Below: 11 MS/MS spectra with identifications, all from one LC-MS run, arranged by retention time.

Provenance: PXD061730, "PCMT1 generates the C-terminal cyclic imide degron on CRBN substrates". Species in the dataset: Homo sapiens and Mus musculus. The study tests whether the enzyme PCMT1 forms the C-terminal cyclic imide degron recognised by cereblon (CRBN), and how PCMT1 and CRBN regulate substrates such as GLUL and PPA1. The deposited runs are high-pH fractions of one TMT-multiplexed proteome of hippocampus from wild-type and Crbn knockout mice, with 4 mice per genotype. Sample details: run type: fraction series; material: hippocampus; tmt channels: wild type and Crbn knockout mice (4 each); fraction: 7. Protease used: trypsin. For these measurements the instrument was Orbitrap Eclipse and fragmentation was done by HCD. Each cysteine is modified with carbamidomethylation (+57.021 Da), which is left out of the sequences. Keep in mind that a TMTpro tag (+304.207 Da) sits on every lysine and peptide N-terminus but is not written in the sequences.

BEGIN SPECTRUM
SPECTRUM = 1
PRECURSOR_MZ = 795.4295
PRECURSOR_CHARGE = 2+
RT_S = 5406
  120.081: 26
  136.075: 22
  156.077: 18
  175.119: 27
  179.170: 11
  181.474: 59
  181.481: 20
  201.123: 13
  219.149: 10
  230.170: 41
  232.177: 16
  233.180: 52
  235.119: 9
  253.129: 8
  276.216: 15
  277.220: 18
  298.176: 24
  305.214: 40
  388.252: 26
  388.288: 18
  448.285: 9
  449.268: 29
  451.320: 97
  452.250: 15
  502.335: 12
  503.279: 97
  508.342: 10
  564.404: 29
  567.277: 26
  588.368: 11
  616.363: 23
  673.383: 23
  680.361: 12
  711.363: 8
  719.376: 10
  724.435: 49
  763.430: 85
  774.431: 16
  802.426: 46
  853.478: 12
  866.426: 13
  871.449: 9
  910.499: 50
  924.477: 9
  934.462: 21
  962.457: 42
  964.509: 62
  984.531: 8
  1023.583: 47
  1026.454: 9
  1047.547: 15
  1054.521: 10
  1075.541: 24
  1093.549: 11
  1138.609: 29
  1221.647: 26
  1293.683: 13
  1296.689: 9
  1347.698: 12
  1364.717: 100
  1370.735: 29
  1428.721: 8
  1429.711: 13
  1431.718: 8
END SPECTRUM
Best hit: M(ox)DLGECLK, probability 0.99
Calculated mass: 1588.8450 Da
Neutral mass: 1588.844 Da
Fragment ions: 305.214 whole tag, 451.320 y1, 452.250 b1, 503.279 b2-CH4SO, 564.404 y2, 567.277 b2, 616.363 b3-CH4SO, 673.383 b4-CH4SO, 680.361 b3, 719.376 b4-H2O, 724.435 y3, 763.430 parent-CH4SO²⁺, 802.426 b5-CH4SO, 853.478 y4, 866.426 b5, 910.499 y5, 962.457 b6-CH4SO, 1023.583 y6, 1026.454 b6, 1075.541 b7-CH4SO, 1138.609 y7

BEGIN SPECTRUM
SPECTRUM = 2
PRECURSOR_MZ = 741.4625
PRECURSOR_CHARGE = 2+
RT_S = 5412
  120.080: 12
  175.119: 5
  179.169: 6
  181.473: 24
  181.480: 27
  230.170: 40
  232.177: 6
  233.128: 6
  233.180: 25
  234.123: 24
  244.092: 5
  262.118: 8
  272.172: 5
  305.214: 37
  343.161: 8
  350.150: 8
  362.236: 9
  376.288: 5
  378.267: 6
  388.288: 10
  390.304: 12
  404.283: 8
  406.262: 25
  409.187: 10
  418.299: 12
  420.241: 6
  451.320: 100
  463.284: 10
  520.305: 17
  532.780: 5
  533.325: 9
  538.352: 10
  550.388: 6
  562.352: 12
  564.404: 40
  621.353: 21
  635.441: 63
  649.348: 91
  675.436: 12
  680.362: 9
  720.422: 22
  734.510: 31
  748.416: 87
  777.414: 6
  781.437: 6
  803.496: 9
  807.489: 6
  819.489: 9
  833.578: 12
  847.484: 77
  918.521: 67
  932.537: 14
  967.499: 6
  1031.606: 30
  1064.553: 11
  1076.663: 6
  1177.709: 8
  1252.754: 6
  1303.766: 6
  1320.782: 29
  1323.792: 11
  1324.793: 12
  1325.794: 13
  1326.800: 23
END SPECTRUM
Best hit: TNEVVAIK, probability 0.99
Calculated mass: 1480.9110 Da
Neutral mass: 1480.910 Da
Fragment ions: 244.092 NE internal, 305.214 whole tag, 343.161 NEV internal, 378.267 a1, 406.262 b1, 451.320 y1, 520.305 b2, 564.404 y2, 621.353 a3, 635.441 y3, 649.348 b3, 720.422 a4, 734.510 y4, 748.416 b4, 819.489 a5, 833.578 y5, 847.484 b5, 918.521 b6, 1031.606 b7, 1076.663 y7

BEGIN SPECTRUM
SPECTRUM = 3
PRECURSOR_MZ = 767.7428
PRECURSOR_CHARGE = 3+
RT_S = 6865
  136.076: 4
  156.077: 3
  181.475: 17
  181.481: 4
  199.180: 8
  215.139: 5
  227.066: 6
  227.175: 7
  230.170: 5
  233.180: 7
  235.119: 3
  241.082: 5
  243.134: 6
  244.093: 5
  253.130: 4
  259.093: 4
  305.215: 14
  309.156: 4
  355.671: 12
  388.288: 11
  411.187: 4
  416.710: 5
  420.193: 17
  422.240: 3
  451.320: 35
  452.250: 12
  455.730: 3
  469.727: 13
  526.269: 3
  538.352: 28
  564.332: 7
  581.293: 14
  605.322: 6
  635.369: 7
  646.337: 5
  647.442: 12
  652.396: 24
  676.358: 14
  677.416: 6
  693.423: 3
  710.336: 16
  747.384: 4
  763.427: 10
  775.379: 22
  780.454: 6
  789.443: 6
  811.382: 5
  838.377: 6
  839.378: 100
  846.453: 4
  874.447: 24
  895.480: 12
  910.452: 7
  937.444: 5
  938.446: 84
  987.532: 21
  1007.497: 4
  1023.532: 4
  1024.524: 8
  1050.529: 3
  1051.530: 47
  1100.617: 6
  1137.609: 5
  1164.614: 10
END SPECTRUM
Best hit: M(ox)EEEVLLLEDQNSK, probability 0.99
Calculated mass: 2300.2067 Da
Neutral mass: 2300.207 Da
Fragment ions: 199.180 LL-CO internal, 215.139 LE-CO internal, 227.175 LL internal, 241.082 EE-H2O internal, 243.134 LE internal, 244.093 DQ internal, 259.093 EE internal, 305.215 whole tag, 451.320 y1, 452.250 b1, 538.352 y2, 581.293 b2, 635.369 y3-NH3, 646.337 b3-CH4SO, 652.396 y3, 710.336 b3, 763.427 y4-NH3, 775.379 b4-CH4SO, 780.454 y4, 811.382 a4, 839.378 b4, 874.447 b5-CH4SO, 895.480 y5, 910.452 a5, 938.446 b5, 987.532 b6-CH4SO, 1007.497 y6-NH3, 1023.532 a6, 1024.524 y6, 1051.530 b6, 1100.617 b7-CH4SO, 1137.609 y7, 1164.614 b7

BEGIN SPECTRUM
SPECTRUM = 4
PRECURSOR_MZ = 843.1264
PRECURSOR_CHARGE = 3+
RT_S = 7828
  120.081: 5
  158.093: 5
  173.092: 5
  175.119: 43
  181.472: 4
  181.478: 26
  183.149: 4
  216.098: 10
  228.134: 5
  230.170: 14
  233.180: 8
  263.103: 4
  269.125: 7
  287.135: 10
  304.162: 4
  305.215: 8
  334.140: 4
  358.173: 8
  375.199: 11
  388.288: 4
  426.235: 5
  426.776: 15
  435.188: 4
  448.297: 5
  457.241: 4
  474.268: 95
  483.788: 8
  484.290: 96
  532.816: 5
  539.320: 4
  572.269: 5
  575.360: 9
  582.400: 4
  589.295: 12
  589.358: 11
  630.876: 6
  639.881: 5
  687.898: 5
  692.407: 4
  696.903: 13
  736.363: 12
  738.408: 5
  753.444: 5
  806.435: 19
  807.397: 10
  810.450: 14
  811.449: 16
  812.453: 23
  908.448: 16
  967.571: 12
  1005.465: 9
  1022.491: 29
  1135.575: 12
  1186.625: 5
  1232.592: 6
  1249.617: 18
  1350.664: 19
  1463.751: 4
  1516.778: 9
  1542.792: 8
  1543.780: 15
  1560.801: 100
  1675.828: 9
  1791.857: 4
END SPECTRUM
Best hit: KDDPLTNLNTAFDVAER, probability 0.99
Calculated mass: 2526.3575 Da
Neutral mass: 2526.357 Da
Fragment ions: 120.081 imm F, 158.093 y1-NH3, 173.092 TA internal, 175.119 y1, 216.098 TN internal, 228.134 NL internal, 263.103 FD internal, 287.135 y2-NH3, 304.162 y2, 305.215 whole tag, 334.140 AFD internal, 358.173 y3-NH3, 375.199 y3, 426.235 PLTN internal, 426.776 b2²⁺, 435.188 TAFD internal, 457.241 y4-NH3, 474.268 y4, 484.290 b3²⁺, 532.816 b4²⁺, 539.320 PLTNL internal, 572.269 y5-NH3, 589.295 y5, 589.358 b5²⁺, 630.876 b6-H2O²⁺, 639.881 b6²⁺, 687.898 b7-H2O²⁺, 696.903 b7²⁺, 736.363 y6, 753.444 b8²⁺, 807.397 y7, 908.448 y8, 967.571 b3, 1005.465 y9-NH3, 1022.491 y9, 1135.575 y10, 1232.592 y11-NH3, 1249.617 y11, 1350.664 y12, 1463.751 y13, 1542.792 y14-H2O, 1543.780 y14-NH3, 1560.801 y14, 1675.828 y15

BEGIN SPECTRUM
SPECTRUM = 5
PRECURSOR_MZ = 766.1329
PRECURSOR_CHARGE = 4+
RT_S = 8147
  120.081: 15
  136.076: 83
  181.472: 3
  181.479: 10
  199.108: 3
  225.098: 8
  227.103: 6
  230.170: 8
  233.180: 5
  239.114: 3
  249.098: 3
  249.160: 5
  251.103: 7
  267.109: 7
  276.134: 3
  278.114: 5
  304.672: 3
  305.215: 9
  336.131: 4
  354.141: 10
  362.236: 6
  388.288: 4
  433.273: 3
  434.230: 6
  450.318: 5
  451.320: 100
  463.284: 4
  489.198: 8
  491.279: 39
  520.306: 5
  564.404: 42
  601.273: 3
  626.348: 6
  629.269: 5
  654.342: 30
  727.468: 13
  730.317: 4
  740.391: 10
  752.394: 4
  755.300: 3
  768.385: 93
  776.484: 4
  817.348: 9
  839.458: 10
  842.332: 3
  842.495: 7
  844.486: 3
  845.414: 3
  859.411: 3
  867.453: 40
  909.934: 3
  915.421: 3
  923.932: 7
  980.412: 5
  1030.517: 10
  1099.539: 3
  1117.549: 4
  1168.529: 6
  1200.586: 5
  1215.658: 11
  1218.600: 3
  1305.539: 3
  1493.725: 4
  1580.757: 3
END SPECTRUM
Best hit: GEYNVYSTFQSHEPEFDYLK, probability 0.99
Calculated mass: 3060.5002 Da
Neutral mass: 3060.502 Da
Fragment ions: 120.081 imm F, 136.076 imm Y, 199.108 EP-CO internal, 225.098 SH internal, 227.103 EP internal, 239.114 HE-CO internal, 249.098 HE-H2O internal, 251.103 YS internal, 267.109 HE internal, 276.134 FQ internal, 278.114 YN internal, 305.215 whole tag, 336.131 SHE-H2O internal, 354.141 SHE internal, 362.236 b1, 451.320 y1, 463.284 a2, 489.198 PEFD internal, 491.279 b2, 564.404 y2, 626.348 a3, 654.342 b3, 727.468 y3, 740.391 a4, 768.385 b4, 839.458 a5, 842.495 y4, 859.411 b12²⁺, 867.453 b5, 915.421 b13-NH3²⁺, 923.932 b13²⁺, 1030.517 b6, 1099.539 b7-H2O, 1117.549 b7, 1200.586 b8-H2O, 1215.658 y7, 1218.600 b8, 1493.725 b10, 1580.757 b11

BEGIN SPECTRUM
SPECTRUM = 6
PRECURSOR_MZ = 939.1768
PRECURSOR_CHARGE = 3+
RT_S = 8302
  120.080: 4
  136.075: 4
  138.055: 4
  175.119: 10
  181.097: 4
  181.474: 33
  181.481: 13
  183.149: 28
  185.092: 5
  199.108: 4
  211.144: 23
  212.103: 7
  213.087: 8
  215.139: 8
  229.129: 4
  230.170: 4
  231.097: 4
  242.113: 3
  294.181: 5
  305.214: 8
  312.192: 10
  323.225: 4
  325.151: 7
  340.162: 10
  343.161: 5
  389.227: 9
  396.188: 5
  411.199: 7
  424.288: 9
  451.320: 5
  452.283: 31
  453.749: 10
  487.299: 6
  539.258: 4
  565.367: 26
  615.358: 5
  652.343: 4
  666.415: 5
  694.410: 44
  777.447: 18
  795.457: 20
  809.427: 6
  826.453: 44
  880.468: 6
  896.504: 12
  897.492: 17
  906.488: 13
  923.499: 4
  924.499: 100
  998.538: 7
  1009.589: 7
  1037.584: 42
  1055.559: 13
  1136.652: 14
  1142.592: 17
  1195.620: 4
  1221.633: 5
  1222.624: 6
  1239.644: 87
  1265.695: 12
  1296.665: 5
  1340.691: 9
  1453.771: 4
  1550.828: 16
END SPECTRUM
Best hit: FLETELVEPLTPSGTAPNQAQLR, probability 0.99
Calculated mass: 2814.5088 Da
Neutral mass: 2814.509 Da
Fragment ions: 120.080 imm F, 175.119 y1, 181.097 TP-H2O internal, 183.149 PL-CO internal, 185.092 PS internal, 199.108 TP internal, 211.144 PL internal, 212.103 PN internal, 213.087 ET-H2O internal, 215.139 LT internal, 231.097 ET internal, 242.113 PSG internal, 294.181 PLT-H2O internal, 305.214 whole tag, 312.192 PLT internal, 340.162 PNQ internal, 343.161 TPSG internal, 411.199 APNQ internal, 424.288 a1, 452.283 b1, 487.299 y4, 539.258 PNQAQ internal, 565.367 b2, 615.358 y5, 652.343 PNQAQL internal, 666.415 a3, 694.410 b3, 777.447 b4-H2O, 795.457 b4, 809.427 y7-NH3, 826.453 y7, 880.468 y8-NH3, 896.504 a5, 897.492 y8, 906.488 b5-H2O, 924.499 b5, 998.538 y9, 1009.589 a6, 1037.584 b6, 1055.559 y10, 1136.652 b7, 1142.592 y11, 1221.633 y12-H2O, 1222.624 y12-NH3, 1239.644 y12, 1265.695 b8, 1340.691 y13, 1453.771 y14, 1550.828 y15

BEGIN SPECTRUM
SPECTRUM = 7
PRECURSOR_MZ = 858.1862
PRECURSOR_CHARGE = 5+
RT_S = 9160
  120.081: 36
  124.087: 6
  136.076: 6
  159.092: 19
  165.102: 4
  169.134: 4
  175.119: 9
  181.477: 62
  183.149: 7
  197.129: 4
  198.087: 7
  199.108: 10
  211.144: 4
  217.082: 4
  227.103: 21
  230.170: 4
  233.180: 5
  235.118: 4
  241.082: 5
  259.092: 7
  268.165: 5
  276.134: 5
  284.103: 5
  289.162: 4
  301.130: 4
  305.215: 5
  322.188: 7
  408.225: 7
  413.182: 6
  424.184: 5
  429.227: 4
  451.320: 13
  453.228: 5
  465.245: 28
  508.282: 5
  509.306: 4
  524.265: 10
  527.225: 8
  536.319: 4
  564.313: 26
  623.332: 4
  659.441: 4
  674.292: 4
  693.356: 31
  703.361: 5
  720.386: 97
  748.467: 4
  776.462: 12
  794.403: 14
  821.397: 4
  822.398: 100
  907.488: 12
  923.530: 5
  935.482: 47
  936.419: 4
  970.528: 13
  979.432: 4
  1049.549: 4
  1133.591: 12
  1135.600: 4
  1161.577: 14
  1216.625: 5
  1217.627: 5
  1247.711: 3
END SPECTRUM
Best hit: CVEELPEWNFDGSSTFQSEGSNSDM(ox)YLHPVAMFR, probability 0.90
Calculated mass: 4285.8992 Da
Neutral mass: 4285.895 Da
Fragment ions: 120.081 imm F, 136.076 imm Y, 159.092 imm W, 169.134 PV-CO internal, 175.119 y1, 183.149 LP-CO internal, 197.129 PV internal, 199.108 PE-CO internal, 211.144 LP internal, 217.082 SE internal, 227.103 PE internal, 235.118 HP internal, 241.082 EE-H2O internal, 259.092 EE internal, 268.165 PVA internal, 276.134 FQ internal, 301.130 WN internal, 305.215 whole tag, 322.188 y2, 413.182 PEW internal, 429.227 y7²⁺, 453.228 y3, 465.245 b1, 524.265 y4, 527.225 PEWN internal, 536.319 a2, 564.313 b2, 623.332 y5, 674.292 PEWNF internal, 693.356 b3, 703.361 y6-NH3, 720.386 y6, 794.403 a4, 822.398 b4, 907.488 a5, 935.482 b5, 970.528 y8, 1133.591 y9, 1161.577 b7, 1216.625 y10-CH4SO, 1217.627 y10-CH4SO isotope

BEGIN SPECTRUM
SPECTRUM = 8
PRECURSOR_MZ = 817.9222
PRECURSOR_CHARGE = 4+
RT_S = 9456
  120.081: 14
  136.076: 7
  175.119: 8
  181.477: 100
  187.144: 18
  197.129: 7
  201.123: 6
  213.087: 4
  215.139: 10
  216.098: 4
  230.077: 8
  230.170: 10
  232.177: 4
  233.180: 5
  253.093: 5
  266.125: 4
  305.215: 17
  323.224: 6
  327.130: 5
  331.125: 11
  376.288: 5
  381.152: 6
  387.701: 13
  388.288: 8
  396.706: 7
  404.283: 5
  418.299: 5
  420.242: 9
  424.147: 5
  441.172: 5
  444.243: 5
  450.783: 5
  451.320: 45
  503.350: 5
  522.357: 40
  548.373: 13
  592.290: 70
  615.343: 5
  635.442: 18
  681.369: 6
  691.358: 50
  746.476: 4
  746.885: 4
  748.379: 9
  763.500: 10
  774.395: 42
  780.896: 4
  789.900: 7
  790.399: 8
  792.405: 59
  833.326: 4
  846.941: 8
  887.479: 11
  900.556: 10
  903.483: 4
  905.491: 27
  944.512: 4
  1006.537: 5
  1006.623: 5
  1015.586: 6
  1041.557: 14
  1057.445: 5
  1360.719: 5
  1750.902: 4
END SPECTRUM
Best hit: DGDVTITNDGATILSMMDVDHQIAK, probability 0.99
Calculated mass: 3267.6612 Da
Neutral mass: 3267.660 Da
Fragment ions: 187.144 TI-CO internal, 197.129 TI-H2O internal, 201.123 VT internal, 215.139 TI internal, 216.098 TN internal, 230.077 ND internal, 253.093 DH internal, 266.125 HQ internal, 305.215 whole tag, 331.125 TND internal, 381.152 DHQ internal, 420.242 b1, 450.783 y5²⁺, 451.320 y1, 522.357 y2, 592.290 b3, 615.343 y8²⁺, 635.442 y3, 691.358 b4, 746.476 y4-NH3, 763.500 y4, 774.395 b5-H2O, 780.896 y11-H2O²⁺, 789.900 y11²⁺, 790.399 y11²⁺ isotope, 792.405 b5, 887.479 b6-H2O, 900.556 y5, 905.491 b6, 944.512 y14-H2O²⁺, 1006.537 b7, 1015.586 y6, 1360.719 y9

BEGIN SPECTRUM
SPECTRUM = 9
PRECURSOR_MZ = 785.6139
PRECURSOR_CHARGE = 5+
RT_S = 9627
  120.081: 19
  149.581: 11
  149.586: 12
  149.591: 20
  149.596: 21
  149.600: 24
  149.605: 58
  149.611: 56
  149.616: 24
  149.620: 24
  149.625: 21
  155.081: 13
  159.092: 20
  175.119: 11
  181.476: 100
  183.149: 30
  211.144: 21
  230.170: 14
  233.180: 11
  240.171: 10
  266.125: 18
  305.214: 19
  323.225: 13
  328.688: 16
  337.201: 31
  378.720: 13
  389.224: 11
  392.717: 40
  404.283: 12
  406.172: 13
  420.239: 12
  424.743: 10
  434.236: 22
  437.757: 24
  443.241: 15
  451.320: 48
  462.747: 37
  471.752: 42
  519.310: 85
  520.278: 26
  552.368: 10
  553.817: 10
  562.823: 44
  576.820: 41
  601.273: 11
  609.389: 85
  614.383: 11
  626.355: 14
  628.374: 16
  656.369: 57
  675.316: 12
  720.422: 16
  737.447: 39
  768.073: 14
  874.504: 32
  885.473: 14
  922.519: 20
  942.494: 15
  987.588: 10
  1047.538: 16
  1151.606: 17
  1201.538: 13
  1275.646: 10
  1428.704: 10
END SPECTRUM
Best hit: VDHQTGPIVWGEPGTNGQHAFYQLIHQGTK, probability 0.99
Calculated mass: 3923.0364 Da
Neutral mass: 3923.033 Da
Fragment ions: 120.081 imm F, 155.081 GP internal, 159.092 imm W, 183.149 PI-CO internal, 211.144 PI internal, 266.125 HQ internal, 305.214 whole tag, 328.688 b3²⁺, 392.717 b4²⁺, 404.283 b1, 434.236 b5-H2O²⁺, 437.757 y5²⁺, 443.241 b5²⁺, 451.320 y1, 462.747 b6-H2O²⁺, 471.752 b6²⁺, 519.310 b2, 520.278 b7²⁺, 552.368 y2, 576.820 b8²⁺, 609.389 y3, 626.355 b9²⁺, 628.374 a3, 656.369 b3, 720.422 y4-NH3, 737.447 y4, 874.504 y5, 885.473 b5, 942.494 b6, 987.588 y6, 1047.538 y26³⁺

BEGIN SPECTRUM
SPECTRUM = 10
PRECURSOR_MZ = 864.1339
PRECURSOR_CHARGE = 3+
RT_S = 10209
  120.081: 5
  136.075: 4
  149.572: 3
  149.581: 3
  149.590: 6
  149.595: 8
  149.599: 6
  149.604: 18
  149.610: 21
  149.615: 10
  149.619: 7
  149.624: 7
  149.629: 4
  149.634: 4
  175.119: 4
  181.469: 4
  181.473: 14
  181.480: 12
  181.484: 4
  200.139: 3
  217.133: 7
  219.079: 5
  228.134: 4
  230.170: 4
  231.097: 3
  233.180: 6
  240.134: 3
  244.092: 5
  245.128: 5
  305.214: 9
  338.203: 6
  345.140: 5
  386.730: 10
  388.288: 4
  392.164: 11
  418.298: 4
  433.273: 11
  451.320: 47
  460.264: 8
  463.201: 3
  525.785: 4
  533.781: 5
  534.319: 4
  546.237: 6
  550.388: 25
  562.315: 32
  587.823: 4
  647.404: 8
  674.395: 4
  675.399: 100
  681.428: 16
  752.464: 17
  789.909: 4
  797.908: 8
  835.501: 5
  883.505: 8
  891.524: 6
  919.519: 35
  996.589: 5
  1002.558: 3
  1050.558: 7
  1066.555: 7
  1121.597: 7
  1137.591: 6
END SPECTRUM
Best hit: QELPFM(ox)ATENIIMAMVK, probability 0.99
Calculated mass: 2589.3866 Da
Neutral mass: 2589.380 Da
Fragment ions: 120.081 imm F, 200.139 NI-CO internal, 217.133 PF-CO internal, 219.079 M(ox)A internal, 228.134 NI internal, 231.097 TE internal, 244.092 EN internal, 245.128 PF internal, 305.214 whole tag, 345.140 TEN internal, 392.164 PFM(ox) internal, 433.273 b1, 451.320 y1, 463.201 PFM(ox)A internal, 534.319 a2, 550.388 y2, 562.315 b2, 647.404 a3, 675.399 b3, 681.428 y3, 752.464 y4, 883.505 y5, 891.524 a5, 919.519 b5, 996.589 y6, 1002.558 b6-CH4SO, 1066.555 b6, 1137.591 b7

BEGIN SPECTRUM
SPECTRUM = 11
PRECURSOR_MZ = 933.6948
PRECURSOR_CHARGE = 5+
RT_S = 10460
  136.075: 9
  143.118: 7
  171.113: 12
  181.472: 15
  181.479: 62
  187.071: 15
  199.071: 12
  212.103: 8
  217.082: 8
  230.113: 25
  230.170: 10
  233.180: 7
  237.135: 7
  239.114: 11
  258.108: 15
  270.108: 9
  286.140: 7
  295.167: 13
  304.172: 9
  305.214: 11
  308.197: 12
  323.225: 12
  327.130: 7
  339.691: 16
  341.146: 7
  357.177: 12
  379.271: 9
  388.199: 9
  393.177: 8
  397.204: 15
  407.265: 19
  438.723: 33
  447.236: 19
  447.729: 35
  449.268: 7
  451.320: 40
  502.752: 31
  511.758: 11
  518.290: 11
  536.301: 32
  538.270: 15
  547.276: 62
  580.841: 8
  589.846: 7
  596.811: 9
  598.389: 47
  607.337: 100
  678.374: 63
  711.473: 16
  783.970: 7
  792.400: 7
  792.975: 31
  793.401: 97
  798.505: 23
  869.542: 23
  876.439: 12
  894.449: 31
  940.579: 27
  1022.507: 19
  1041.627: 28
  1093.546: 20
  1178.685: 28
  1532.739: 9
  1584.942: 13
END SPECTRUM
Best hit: SGSAADTQAVADAVTYQLGFHSIELNEPPLVHTAASLFK, probability 0.90
Calculated mass: 4663.4419 Da
Neutral mass: 4663.438 Da
Fragment ions: 136.075 imm Y, 143.118 AV-CO internal, 171.113 AV internal, 187.071 AD internal, 199.071 DT-H2O internal, 212.103 TQ-H2O internal, 217.082 DT internal, 230.113 TQ internal, 237.135 VH internal, 239.114 HT internal, 258.108 AAD internal, 286.140 VAD internal, 305.214 whole tag, 308.197 PPL internal, 341.146 NEP internal, 357.177 ELN internal, 393.177 TYQ internal, 407.265 PPLV internal, 449.268 b2, 451.320 y1, 518.290 b3-H2O, 536.301 b3, 580.841 y8-H2O²⁺, 589.846 y8²⁺, 598.389 y2, 607.337 b4, 678.374 b5, 711.473 y3, 783.970 y12-H2O²⁺, 792.975 y12²⁺, 793.401 b6, 798.505 y4, 869.542 y5, 876.439 b7-H2O, 894.449 b7, 940.579 y6, 1022.507 b8, 1041.627 y7, 1093.546 b9, 1178.685 y8, 1584.942 y12